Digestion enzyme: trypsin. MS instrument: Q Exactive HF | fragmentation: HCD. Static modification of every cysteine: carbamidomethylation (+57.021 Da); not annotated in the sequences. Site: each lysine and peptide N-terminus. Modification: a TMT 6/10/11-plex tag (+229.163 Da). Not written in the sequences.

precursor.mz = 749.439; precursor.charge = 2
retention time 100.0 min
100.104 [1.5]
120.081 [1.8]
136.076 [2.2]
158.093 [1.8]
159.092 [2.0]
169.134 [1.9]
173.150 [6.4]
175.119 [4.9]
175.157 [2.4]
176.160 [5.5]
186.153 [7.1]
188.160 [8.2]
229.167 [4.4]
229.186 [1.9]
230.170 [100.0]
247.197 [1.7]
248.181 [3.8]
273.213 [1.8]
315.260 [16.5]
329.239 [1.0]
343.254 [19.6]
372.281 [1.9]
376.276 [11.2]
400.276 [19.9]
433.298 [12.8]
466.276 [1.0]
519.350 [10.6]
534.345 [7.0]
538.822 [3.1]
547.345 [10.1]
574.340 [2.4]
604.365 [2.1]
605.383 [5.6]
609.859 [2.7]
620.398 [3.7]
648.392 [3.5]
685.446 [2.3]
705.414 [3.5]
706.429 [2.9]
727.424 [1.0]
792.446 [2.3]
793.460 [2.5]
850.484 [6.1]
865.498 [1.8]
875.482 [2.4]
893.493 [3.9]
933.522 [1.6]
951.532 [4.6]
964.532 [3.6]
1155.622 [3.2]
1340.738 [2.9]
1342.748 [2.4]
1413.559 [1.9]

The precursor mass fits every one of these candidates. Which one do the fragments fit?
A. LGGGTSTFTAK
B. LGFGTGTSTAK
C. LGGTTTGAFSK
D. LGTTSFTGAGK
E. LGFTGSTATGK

E
Number of matched b and y ions: 4 for A, 9 for B, 4 for C, 5 for D and 17 for E.

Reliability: 0.99
Interpreted peaks: 230.170 = cleaved tag, 400.276 = b_2, 343.254 = b_1, 315.260 = a_1, 433.298 = y_2, 376.276 = y_1, 519.350 = a_3, 547.345 = b_3, 534.345 = y_3, 850.484 = y_7, 605.383 = y_4, 951.532 = y_8, 893.493 = b_7, 620.398 = a_4, 964.532 = b_8, 648.392 = b_4, 705.414 = b_5, 1155.622 = y_10, 706.429 = y_5, 793.460 = y_6, 875.482 = b_7-H2O, 792.446 = b_6, 372.281 = a_2, 120.081 = immonium F, 865.498 = a_7, 933.522 = y_8-H2O